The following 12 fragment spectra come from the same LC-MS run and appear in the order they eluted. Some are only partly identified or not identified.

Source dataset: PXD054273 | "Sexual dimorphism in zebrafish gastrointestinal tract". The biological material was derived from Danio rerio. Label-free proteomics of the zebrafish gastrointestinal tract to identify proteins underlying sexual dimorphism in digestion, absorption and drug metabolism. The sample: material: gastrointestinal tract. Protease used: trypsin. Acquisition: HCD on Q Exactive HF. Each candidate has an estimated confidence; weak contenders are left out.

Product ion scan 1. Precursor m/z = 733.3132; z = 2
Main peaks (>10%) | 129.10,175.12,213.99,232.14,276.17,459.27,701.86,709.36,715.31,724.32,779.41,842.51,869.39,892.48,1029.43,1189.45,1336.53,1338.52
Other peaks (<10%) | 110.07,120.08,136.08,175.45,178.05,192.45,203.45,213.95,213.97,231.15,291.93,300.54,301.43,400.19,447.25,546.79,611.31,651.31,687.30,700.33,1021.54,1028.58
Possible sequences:
1. KFC(cam)C(cam)C(cam)SYNIGR with an M+1 precursor (confidence 99%)
Share of listed intensity explained: 35%
Taxon: Danio rerio
Fragment annotation:
* 120.08 = immonium F
* 136.08 = immonium Y
* 175.12 = y1
* 232.14 = y2
* 276.17 = b2
* 459.27 = y4
* 709.36 = y6
* 869.39 = y7
* 1029.43 = y8
* 1189.45 = y9
* 1336.53 = y10

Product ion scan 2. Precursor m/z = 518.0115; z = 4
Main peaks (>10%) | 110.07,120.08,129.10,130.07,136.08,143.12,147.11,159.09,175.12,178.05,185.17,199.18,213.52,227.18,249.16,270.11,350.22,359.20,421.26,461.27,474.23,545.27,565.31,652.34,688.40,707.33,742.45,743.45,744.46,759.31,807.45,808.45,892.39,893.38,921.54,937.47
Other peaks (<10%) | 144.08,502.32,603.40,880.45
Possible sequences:
1. VIHAPQEEEIDSLKDM(ox)AK (confidence 50%)
Fragment annotation:
* 110.07 = immonium H
* 129.10 = y1-H2O
* 147.11 = y1
* 185.17 = a2
* 350.22 = b3
* 421.26 = b4

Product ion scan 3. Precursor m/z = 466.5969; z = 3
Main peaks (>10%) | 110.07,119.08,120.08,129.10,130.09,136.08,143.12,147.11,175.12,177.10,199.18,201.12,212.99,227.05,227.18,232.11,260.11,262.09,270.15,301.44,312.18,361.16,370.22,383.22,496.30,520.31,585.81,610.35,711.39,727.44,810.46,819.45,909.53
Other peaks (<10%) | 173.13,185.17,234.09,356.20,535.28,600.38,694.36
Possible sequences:
1. LITC(cam)VVTNIAHR with an M+1 precursor (confidence 99%)
Share of listed intensity explained: 66%
Taxon: Danio rerio
Fragment annotation:
* 110.07 = immonium H
* 173.13 = int. VT-CO
* 175.12 = y1
* 199.18 = a2
* 201.12 = int. VT
* 227.18 = b2
* 232.11 = int. C(cam)V-CO
* 234.09 = int. TC(cam)-CO
* 260.11 = int. C(cam)V
* 262.09 = int. TC(cam)
* 312.18 = y2
* 356.20 = y6 2+
* 361.16 = int. TC(cam)V
* 383.22 = y3
* 496.30 = y4
* 535.28 = y9 2+
* 585.81 = y10 2+
* 610.35 = y5
* 694.36 = y6-NH3
* 711.39 = y6
* 810.46 = y7
* 909.53 = y8

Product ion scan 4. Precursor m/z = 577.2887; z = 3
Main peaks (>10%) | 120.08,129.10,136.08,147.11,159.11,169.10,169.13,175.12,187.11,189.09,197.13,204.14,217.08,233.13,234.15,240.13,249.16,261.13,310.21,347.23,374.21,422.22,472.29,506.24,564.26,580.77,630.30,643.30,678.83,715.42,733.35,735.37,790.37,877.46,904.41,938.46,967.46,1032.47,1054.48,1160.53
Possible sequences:
1. M(ox)ILPVGAQNFHEAMR (confidence 99%)
Share of listed intensity explained: 51%
Taxon: Danio rerio
Cleavage: one end was not made by the enzyme
Fragment annotation:
* 120.08 = immonium F
* 175.12 = y1
* 197.13 = b2-CH4SO
* 233.13 = a2
* 261.13 = b2
* 310.21 = b3-CH4SO
* 374.21 = b3
* 506.24 = y4
* 580.77 = y10 2+
* 630.30 = y11 2+
* 643.30 = y5
* 678.83 = y12 2+
* 735.37 = y13 2+
* 790.37 = y6
* 904.41 = y7
* 1032.47 = y8
* 1160.53 = y10

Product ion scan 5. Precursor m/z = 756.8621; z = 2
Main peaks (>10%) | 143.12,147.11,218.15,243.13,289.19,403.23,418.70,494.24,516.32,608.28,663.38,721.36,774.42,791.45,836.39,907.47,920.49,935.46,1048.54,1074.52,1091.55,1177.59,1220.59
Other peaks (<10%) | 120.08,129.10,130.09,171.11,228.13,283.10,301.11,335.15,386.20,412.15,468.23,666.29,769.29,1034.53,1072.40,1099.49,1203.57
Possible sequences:
1. EALVNYAEQFGDR with an M+1 precursor (confidence 50%)
Fragment annotation:
* 120.08 = immonium F
* 494.24 = y4
* 1099.49 = y9

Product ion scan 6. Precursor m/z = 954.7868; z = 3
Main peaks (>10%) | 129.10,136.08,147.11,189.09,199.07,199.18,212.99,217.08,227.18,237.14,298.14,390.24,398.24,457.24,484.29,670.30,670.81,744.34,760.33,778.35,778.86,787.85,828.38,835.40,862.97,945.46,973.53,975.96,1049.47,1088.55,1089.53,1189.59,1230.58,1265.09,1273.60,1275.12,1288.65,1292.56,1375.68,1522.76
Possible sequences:
1. DTVSSGN(deam)HIHYQFSVTDGSLTMHVTK (confidence 80%)
Fragment annotation:
* 129.10 = y1-H2O
* 136.08 = immonium Y
* 147.11 = y1
* 189.09 = a2
* 199.07 = b2-H2O
* 217.08 = b2
* 237.14 = int. HV
* 298.14 = b3-H2O
* 484.29 = y4
* 670.81 = b12 2+
* 744.34 = b13 2+
* 778.86 = b14-H2O 2+
* 787.85 = b14 2+
* 828.38 = b15-H2O 2+
* 973.53 = y9
* 975.96 = y17 2+
* 1049.47 = b10
* 1088.55 = y10
* 1189.59 = y11
* 1230.58 = y22 2+
* 1265.09 = y23-H2O 2+
* 1288.65 = y12
* 1375.68 = y13
* 1522.76 = y14

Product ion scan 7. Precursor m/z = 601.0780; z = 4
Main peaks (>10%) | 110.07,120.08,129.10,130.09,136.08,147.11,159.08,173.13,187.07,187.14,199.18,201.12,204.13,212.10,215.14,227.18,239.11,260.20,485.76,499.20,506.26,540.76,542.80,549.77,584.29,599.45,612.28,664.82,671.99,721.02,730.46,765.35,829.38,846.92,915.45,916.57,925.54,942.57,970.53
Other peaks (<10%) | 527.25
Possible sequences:
1. SIKH(cam)PNYNSFTINNDILLIK (confidence 25%)
2. SIK(cam)HPNYNSFTINNDILLIK (confidence 10%)
These differ only in where the modification sits.
Fragment annotation for the first candidate:
* 110.07 = immonium H
* 120.08 = immonium F
* 129.10 = y1-H2O
* 130.09 = y1-NH3
* 136.08 = immonium Y
* 147.11 = y1
* 173.13 = a2
* 187.14 = y3 2+
* 199.18 = int. IL-CO
* 201.12 = b2
* 212.10 = int. PN
* 215.14 = int. TI
* 227.18 = int. IL
* 260.20 = y2
* 506.26 = b8 2+
* 540.76 = b9-H2O 2+
* 549.77 = b9 2+
* 599.45 = y5
* 664.82 = b11-H2O 2+
* 925.54 = y8-NH3
* 942.57 = y8

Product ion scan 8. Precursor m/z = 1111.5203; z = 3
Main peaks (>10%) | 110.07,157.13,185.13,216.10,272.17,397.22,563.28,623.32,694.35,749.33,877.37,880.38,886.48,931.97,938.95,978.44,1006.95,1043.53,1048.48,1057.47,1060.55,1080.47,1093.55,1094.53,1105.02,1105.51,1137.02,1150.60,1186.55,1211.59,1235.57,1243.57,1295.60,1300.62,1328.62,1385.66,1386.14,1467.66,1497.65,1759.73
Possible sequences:
1. LASQYNGLNVLM(ox)GPVFDSDSDGRADAPEHIQ (confidence 99%)
Share of listed intensity explained: 75%
Taxon: Danio rerio
Cleavage: one end was not made by the enzyme
Fragment annotation:
* 110.07 = immonium H
* 157.13 = a2
* 185.13 = b2
* 216.10 = int. SQ
* 397.22 = y3
* 563.28 = b5
* 623.32 = y5
* 694.35 = y6
* 749.33 = y14 2+
* 880.38 = y16 2+
* 978.44 = y18 2+
* 1006.95 = y19 2+
* 1043.53 = b10-NH3
* 1048.48 = y20-CH4SO 2+
* 1060.55 = b10
* 1080.47 = y20 2+
* 1093.55 = y10
* 1105.51 = parent-H2O 3+
* 1137.02 = y21 2+
* 1186.55 = y22 2+
* 1243.57 = y23 2+
* 1295.60 = y12
* 1328.62 = y25 2+
* 1385.66 = y26 2+
* 1497.65 = y14
* 1759.73 = y16

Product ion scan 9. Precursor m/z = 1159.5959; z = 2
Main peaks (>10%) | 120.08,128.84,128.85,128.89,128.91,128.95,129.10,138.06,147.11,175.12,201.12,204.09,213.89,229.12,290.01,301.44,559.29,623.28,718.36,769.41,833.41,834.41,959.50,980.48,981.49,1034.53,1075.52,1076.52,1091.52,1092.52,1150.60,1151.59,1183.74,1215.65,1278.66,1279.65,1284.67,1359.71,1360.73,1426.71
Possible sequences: unknown

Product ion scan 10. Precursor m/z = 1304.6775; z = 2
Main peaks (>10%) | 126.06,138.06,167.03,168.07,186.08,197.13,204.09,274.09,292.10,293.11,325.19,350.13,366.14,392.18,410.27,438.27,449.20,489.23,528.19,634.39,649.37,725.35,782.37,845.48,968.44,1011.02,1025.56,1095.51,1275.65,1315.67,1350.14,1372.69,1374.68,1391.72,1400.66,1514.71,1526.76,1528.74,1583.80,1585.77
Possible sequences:
1. YEVPVPLNLPNPPPLWGE(cam)QTYK (confidence 35%)
Fragment annotation:
* 293.11 = b2
* 325.19 = int. PLN
* 392.18 = b3
* 438.27 = int. PLNL
* 489.23 = b4
* 634.39 = int. PVPLNL
* 649.37 = int. PLNLPN
* 725.35 = y5
* 782.37 = y6
* 968.44 = y7
* 1011.02 = y17 2+
* 1025.56 = b9
* 1275.65 = y10
* 1372.69 = y11
* 1583.80 = y13

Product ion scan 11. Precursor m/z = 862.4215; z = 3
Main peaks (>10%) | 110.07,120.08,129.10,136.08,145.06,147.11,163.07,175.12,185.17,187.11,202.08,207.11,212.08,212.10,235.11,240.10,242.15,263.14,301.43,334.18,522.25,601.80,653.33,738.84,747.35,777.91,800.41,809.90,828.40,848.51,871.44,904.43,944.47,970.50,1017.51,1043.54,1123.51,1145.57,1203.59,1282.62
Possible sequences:
1. KLTDQC(cam)TGLQGFLIFHSFGGGTGSG (confidence 90%)
Share of listed intensity explained: 28%
Taxon: Danio rerio
Cleavage: one end was not made by the enzyme
Fragment annotation:
* 110.07 = immonium H
* 120.08 = immonium F
* 145.06 = y2-H2O
* 163.07 = y2
* 202.08 = y3-H2O
* 601.80 = b11 2+
* 904.43 = b8
* 1017.51 = b9
* 1123.51 = y12
* 1145.57 = b10
* 1203.59 = b23-NH3 2+

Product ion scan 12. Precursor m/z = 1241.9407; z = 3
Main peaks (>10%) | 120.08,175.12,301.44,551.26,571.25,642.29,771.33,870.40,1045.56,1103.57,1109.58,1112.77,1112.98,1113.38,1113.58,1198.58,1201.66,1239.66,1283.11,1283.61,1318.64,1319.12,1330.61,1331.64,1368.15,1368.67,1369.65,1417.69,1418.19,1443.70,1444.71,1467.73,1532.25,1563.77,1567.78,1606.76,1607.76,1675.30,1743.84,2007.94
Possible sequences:
1. EPFTNAEVVVAGLC(cam)N(deam)IYTHYITTYEEYQIQR with an M+1 precursor (confidence 75%)
2. EPFTNAEVVVAGLC(cam)NIYTHYITTYEEYQIQR with an M+2 precursor (confidence 15%)
The extra dalton could be deamidation or an isotope peak.
Taxon: Danio rerio
Fragment annotation for the first candidate:
* 120.08 = immonium F
* 175.12 = y1
* 571.25 = b5-H2O
* 642.29 = b6-H2O
* 771.33 = b7-H2O
* 870.40 = b8-H2O
* 1198.58 = y30 3+
* 1283.61 = y20 2+
* 1319.12 = y21 2+
* 1330.61 = y10
* 1368.67 = y22 2+
* 1418.19 = y23 2+
* 1443.70 = y11
* 1444.71 = y11 13C
* 1467.73 = y24 2+
* 1532.25 = y25 2+
* 1567.78 = y26 2+
* 1606.76 = y12
* 1607.76 = y12 13C
* 1675.30 = y28 2+
* 1743.84 = y13
* 2007.94 = y15